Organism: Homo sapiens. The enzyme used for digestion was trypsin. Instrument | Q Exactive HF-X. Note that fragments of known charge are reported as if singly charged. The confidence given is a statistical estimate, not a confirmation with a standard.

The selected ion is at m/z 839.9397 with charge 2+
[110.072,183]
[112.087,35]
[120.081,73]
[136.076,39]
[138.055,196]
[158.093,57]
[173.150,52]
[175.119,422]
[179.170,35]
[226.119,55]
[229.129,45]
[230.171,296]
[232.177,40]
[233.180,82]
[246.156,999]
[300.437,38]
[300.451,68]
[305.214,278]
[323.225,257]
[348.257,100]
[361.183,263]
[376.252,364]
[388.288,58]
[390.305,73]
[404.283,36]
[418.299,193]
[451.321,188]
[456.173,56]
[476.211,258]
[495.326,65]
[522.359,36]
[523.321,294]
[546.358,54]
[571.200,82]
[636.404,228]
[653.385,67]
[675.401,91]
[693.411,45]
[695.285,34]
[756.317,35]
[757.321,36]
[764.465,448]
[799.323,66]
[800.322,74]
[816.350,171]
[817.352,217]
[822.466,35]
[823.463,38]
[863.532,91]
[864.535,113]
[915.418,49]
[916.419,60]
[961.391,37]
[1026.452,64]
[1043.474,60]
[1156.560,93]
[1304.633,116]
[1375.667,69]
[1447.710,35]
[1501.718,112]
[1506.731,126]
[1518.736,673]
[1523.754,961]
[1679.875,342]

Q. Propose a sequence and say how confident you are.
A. (+304.21)-AFIQVPQDDDAR [99%]

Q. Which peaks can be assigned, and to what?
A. 112.087 (imm R-NH3), 120.081 (imm F), 158.093 (y1-NH3+), 175.119 (y1+), 226.119 (int(PQ)), 229.129 (y2-NH3+), 246.156 (y2+), 305.214 (intact tag), 348.257 (a1+), 361.183 (y3+), 376.252 (b1+), 456.173 (int(PQDD)), 476.211 (y4+), 495.326 (a2+), 523.321 (b2+), 571.200 (int(PQDDD)), 636.404 (b3+), 764.465 (b4+), 799.323 (y7-NH3+), 816.350 (y7+), 863.532 (b5+), 915.418 (y8+), 1026.452 (y9-NH3+), 1043.474 (y9+), 1156.560 (y10+)

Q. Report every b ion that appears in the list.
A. b1, b2, b3, b4 and b5.